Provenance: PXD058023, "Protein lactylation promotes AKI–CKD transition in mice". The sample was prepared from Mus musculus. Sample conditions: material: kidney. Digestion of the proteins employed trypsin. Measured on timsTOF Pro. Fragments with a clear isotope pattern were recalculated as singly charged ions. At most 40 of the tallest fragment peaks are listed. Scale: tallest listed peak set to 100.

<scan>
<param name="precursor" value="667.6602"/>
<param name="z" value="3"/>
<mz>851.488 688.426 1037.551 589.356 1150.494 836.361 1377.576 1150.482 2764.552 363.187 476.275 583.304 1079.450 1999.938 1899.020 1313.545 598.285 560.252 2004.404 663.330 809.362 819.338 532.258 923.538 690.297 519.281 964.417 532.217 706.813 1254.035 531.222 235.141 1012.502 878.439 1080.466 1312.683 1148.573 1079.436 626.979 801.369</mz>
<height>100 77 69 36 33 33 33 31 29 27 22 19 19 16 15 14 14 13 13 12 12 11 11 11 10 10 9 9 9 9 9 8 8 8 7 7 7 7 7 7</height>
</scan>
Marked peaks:
  363.187 y3 +SEK
  476.275 y4 +L
  589.356 y5 +L
  688.426 y6 +V
  851.488 y7 +Y
  1037.551 y9 +DA
  519.281 y9^2
  583.304 y10^2 +Q
  1312.683 y11 +F
  801.369 y13^2 +C[+57.0215]E
  560.252 b4
  836.361 b6 +EF
  964.417 b7 +Q
  1079.450 b8 +D
  1150.482 b9 +A
  1313.545 b10 +Y
  706.813 b11^2 +V
  1148.573 y10-NH3
  819.338 b6-NH3
  531.222 b8-H2O^2
  532.258 a4
What it could be:
  GQK[+86.0368]C[+57.0215]EFQDAYVLLSEK: medium
Precursor neutral mass: 1999.959 Da